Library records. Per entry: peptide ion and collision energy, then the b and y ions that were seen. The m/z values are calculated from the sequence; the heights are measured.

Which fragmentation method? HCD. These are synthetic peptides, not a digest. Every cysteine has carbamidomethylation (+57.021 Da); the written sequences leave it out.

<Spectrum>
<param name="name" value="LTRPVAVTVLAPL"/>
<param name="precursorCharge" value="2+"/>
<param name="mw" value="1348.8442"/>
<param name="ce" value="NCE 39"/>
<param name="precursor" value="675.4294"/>
<mz_array>132.102 215.139 229.155 300.192 319.703 369.237 371.240 419.761 468.293 469.295 567.361 568.364 638.398 737.467 838.515 937.583 1050.667 1121.704</mz_array>
<intensity_array>1 1 100 5 1 1 5 4 1 1 2 1 5 5 12 15 12 12</intensity_array>
<assignment>"y1" "b2" "y2" "y3" "b6++" "b7++" "b3" "b8++" "b4" "b9++" "b5" "y11++" "b6" "b7" "b8" "b9" "b10" "b11"</assignment>
</Spectrum>

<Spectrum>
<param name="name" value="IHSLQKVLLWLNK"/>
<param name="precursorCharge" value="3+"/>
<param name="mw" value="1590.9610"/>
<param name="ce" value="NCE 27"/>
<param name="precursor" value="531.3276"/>
<mz_array>131.081 147.113 251.150 261.156 374.240 403.748 460.290 560.319 579.325 671.416 673.403 707.420 786.487 885.556</mz_array>
<intensity_array>15 27 54 26 9 21 13 29 28 100 37 10 46 22</intensity_array>
<assignment>"y2++" "y1" "b2" "y2" "y3" "b7++" "b8++" "y4" "b5" "y11++" "y5" "b6" "y6" "y7"</assignment>
</Spectrum>

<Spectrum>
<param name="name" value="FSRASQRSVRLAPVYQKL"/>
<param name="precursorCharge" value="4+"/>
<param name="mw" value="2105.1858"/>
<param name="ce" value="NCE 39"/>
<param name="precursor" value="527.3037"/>
<mz_array>132.102 260.197 391.209 392.551 417.222 430.246 453.925 486.276 519.299 519.979 573.653 588.323 616.339 653.713 728.910 778.444 859.976</mz_array>
<intensity_array>67 42 8 19 11 8 30 37 100 19 40 7 41 8 13 36 14</intensity_array>
<assignment>"y1" "y2" "b3" "b10+++" "b7++" "b11+++" "b12+++" "b13+++" "b14+++" "y13+++" "b15+++" "b10++" "b16+++" "y17+++" "b13++" "b14++" "b15++"</assignment>
</Spectrum>

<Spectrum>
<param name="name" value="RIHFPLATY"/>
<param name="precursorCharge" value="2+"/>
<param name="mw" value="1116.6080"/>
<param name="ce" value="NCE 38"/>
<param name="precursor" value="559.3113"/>
<mz_array>182.081 270.192 277.664 283.129 326.190 354.166 382.732 407.251 418.250 468.774 554.320 564.303 651.373 711.371 764.457 835.494 936.541</mz_array>
<intensity_array>33 3 31 23 33 1 26 38 5 1 100 2 3 1 18 18 1</intensity_array>
<assignment>"y1" "b2" "b4++" "y2" "b5++" "y3" "b6++" "b3" "b7++" "b8++" "b4" "y5" "b5" "y6" "b6" "b7" "b8"</assignment>
</Spectrum>

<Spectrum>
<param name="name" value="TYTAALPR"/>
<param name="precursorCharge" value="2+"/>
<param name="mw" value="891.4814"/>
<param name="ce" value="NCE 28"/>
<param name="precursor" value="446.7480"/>
<mz_array>175.119 265.118 272.172 314.692 366.166 385.256 396.224 456.293 527.330 628.378</mz_array>
<intensity_array>5 23 7 2 5 8 2 26 29 100</intensity_array>
<assignment>"y1" "b2" "y2" "y6++" "b3" "y3" "y7++" "y4" "y5" "y6"</assignment>
</Spectrum>

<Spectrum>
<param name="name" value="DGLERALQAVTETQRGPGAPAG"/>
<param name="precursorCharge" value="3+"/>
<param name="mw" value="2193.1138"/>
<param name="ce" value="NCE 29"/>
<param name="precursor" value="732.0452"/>
<mz_array>147.076 244.129 286.140 286.145 315.166 378.206 442.235 456.238 469.241 477.754 526.262 527.288 571.283 577.812 642.321 642.333 682.363 720.365 755.405 810.422 834.937 863.448 883.463 911.469 940.485 954.500 954.998 976.003 1040.512 1053.569 1141.560 1154.616 1283.659</mz_array>
<intensity_array>3 80 2 2 4 1 10 1 8 19 5 4 1 6 3 3 6 1 6 7 12 12 7 12 17 21 2 100 5 8 14 2 2</intensity_array>
<assignment>"y2" "y3" "b3" "b5++" "y4" "b7++" "b8++" "y10++" "y6" "b9++" "y7" "b10++" "b5" "b11++" "b6" "b12++" "y8" "y15++" "b7" "y9" "b15++" "b16++" "b8" "y10" "b18++" "b9" "y19++" "b19++" "y11" "b10" "y12" "b11" "b12"</assignment>
</Spectrum>

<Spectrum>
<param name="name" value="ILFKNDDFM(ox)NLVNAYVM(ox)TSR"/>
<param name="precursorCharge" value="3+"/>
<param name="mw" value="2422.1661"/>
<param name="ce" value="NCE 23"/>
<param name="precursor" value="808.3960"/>
<mz_array>175.119 227.175 262.151 363.199 386.687 479.227 510.234 528.761 570.773 609.302 627.795 684.337 733.871 772.366 790.893 826.411 843.403 957.446 993.504 1056.514 1099.006 1140.539 1254.582 1367.666</mz_array>
<intensity_array>4 12 5 3 3 3 12 3 9 27 55 65 21 39 11 30 26 100 5 50 8 11 5 4</intensity_array>
<assignment>"y1" "b2" "y2" "y3" "y6++" "y8++" "y4" "y9++" "b9++" "y5" "b10++" "b11++" "b12++" "y6" "b13++" "b14++" "y7" "y8" "b8" "y9" "y18++" "b9" "b10" "b11"</assignment>
</Spectrum>

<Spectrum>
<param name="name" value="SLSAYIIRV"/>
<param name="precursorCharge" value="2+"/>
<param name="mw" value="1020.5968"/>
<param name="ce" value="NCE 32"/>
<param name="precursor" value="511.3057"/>
<mz_array>118.086 201.123 274.187 288.155 332.213 359.193 387.271 411.248 452.766 500.355 522.256 663.419 734.456 821.488 904.525 934.572</mz_array>
<intensity_array>1 28 5 7 3 1 14 1 1 23 1 40 23 100 1 1</intensity_array>
<assignment>"y1" "b2" "y2" "b3" "y5++" "b4" "y3" "y7++" "b8++" "y4" "b5" "y5" "y6" "y7" "b8" "y8"</assignment>
</Spectrum>

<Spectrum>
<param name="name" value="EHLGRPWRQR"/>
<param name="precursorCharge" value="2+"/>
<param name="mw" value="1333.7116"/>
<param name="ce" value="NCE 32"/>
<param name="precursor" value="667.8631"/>
<mz_array>175.119 267.109 303.178 516.778 534.812 580.807 593.315 603.342 742.411 1032.549</mz_array>
<intensity_array>37 20 15 11 7 26 19 100 19 9</intensity_array>
<assignment>"y1" "b2" "y2" "b8++" "y8++" "b9++" "b5" "y9++" "y5" "b8"</assignment>
</Spectrum>

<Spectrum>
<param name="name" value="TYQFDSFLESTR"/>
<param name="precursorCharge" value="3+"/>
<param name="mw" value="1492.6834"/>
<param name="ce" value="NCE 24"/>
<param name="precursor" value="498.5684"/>
<mz_array>175.119 265.118 276.167 303.166 363.199 376.701 393.177 492.241 540.245 551.264 605.325 655.272 742.304 752.394 839.426 889.373 954.453 1002.457</mz_array>
<intensity_array>2 10 1 14 47 2 8 100 5 1 46 8 19 4 1 20 2 3</intensity_array>
<assignment>"y1" "b2" "y2" "y5++" "y3" "y6++" "b3" "y4" "b4" "y9++" "y5" "b5" "b6" "y6" "y7" "b7" "y8" "b8"</assignment>
</Spectrum>

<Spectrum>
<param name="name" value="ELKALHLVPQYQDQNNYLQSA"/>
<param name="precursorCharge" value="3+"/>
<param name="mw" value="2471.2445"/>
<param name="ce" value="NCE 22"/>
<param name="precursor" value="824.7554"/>
<mz_array>177.087 305.146 403.250 452.784 768.414 904.561 946.487 1028.018 1084.560 1148.590</mz_array>
<intensity_array>89 48 9 52 15 47 29 78 100 67</intensity_array>
<assignment>"y2" "y3" "b7++" "b8++" "b13++" "b8" "b16++" "b17++" "b18++" "b19++"</assignment>
</Spectrum>

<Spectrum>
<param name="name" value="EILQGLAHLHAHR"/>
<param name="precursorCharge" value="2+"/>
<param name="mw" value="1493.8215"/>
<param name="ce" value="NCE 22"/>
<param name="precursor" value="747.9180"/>
<mz_array>175.119 243.134 312.178 383.215 506.283 520.274 570.313 626.855 633.358 654.382 683.397 725.419 770.417 841.454 862.478 975.562 1011.560 1112.621 1183.658 1320.717</mz_array>
<intensity_array>65 33 28 53 29 84 59 100 35 18 47 38 62 69 43 48 54 34 20 27</intensity_array>
<assignment>"y1" "b2" "y2" "y3" "y9++" "y4" "y10++" "y11++" "y5" "b6" "y12++" "b7" "y6" "y7" "b8" "b9" "y9" "b10" "b11" "b12"</assignment>
</Spectrum>